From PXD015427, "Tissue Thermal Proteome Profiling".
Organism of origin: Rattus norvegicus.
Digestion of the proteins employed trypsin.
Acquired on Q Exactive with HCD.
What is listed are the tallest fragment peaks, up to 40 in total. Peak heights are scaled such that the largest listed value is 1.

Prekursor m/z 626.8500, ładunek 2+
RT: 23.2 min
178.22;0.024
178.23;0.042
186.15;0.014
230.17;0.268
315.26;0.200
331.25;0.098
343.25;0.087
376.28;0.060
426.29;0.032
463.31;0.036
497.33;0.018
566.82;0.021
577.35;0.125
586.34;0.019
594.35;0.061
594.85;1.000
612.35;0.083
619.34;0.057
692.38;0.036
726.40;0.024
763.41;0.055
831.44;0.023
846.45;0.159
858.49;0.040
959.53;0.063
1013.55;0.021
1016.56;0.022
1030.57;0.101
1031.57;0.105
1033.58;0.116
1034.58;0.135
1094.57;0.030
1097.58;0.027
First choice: [+229.1629]-IM[+15.9949]ADNSK[+229.1629] (prob. 0.99)
PTMs: a TMT 6/10/11-plex tag on the N-terminus, oxidation on M2 and a TMT 6/10/11-plex tag on K7
Chemical formula: C47[13C]8H95N11[15N]2O17S
Monoisotopic mass: 1251.6899 Da
Precursor mass error: -3.5 ppm
Explained intensity: 68%
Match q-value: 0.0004
Stretches of unproven order: none
Explained peaks:
tag ion: 230.17
a1: 315.26
b1: 343.25
y1: 376.28
b2-CH4SO: 426.29
y2: 463.31
b3-CH4SO: 497.33
y3: 577.35
p-CH4SO++: 594.85
b4-CH4SO: 612.35
y4: 692.38
b5-CH4SO: 726.40
y5: 763.41
y6-CH4SO: 846.45